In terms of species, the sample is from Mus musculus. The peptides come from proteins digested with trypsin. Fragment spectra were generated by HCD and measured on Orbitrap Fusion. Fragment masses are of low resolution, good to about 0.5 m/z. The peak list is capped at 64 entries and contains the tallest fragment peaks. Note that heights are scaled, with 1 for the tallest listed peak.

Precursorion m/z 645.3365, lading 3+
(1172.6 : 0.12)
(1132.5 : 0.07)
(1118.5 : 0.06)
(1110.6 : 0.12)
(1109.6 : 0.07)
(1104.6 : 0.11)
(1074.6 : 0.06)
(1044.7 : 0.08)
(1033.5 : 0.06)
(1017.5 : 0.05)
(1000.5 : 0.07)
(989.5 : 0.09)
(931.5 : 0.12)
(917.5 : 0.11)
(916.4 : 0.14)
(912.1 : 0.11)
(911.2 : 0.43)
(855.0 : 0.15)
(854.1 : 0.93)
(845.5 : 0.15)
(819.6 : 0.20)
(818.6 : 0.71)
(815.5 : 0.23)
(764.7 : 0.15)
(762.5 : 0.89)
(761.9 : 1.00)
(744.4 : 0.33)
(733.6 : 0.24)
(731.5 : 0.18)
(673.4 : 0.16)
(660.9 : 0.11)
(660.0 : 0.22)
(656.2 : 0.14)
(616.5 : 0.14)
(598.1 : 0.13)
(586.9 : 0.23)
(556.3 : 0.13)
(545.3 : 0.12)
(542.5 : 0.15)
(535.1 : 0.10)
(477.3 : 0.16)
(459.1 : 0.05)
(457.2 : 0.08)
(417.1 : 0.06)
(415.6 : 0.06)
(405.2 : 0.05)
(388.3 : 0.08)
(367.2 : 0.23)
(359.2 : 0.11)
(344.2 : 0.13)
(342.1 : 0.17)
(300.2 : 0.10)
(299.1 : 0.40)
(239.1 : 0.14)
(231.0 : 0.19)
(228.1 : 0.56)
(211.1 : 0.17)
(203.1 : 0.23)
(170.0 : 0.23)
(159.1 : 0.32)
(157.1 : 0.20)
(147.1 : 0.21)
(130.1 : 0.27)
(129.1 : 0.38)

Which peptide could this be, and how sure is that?
LNALGFSLEQRLDNSEK - 99%

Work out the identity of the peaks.
147.1 is y1 +K; 477.3 is y4 +NSE; 239.1 is y4 2+; 989.5 is y8; 1118.5 is y9 +E; 660.0 is y11 2+ +SL; 733.6 is y12 2+ +F; 761.9 is y13 2+ +G; 818.6 is y14 2+ +L; 854.1 is y15 2+ +A; 911.2 is y16 2+ +N; 228.1 is b2 +LN; 299.1 is b3 +A; 129.1 is y1-H2O; 459.1 is y4-H2O; 211.1 is b2-NH3; 616.5 is y10 2+ or b6

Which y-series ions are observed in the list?
y1, y4, y8, y9, y11, y12, y13, y14, y15 and y16.

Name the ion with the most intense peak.
m/z 761.9 = y13 2+; the last 13 residues (GFSLEQRLDNSEK), charge 2+.